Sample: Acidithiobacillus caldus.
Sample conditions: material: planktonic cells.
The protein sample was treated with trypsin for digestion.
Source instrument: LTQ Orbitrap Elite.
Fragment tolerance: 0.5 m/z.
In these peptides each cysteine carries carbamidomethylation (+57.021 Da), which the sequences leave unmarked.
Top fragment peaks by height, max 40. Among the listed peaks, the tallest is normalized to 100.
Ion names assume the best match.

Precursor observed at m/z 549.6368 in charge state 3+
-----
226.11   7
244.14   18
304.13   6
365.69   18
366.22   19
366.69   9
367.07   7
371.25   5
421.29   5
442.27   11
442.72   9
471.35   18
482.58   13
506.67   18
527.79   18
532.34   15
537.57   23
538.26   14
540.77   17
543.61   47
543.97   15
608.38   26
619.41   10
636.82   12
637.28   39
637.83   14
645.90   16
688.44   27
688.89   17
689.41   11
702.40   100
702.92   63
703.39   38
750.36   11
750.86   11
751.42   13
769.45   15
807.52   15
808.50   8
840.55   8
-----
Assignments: 244.14 (y2+), 471.35 (y5+), 608.38 (y6+), 807.52 (y8+), 769.45 (b6+), 840.55 (b7+), 645.90 (b12++), 702.40 (b13++), 226.11 (y2-H2O+), 636.82 (b12-H2O++), 371.25 (a3+), 543.61 (prec-H2O+++), 808.50 (y8+ isotope)
Top candidate: ERLEQLAAQHGGIPK - 99%
Molecular formula: C71H119N23O22; Theoretical neutral mass: 1645.8900 Da; Intensity explained: 38%; Precursor neutral mass: 1645.889 Da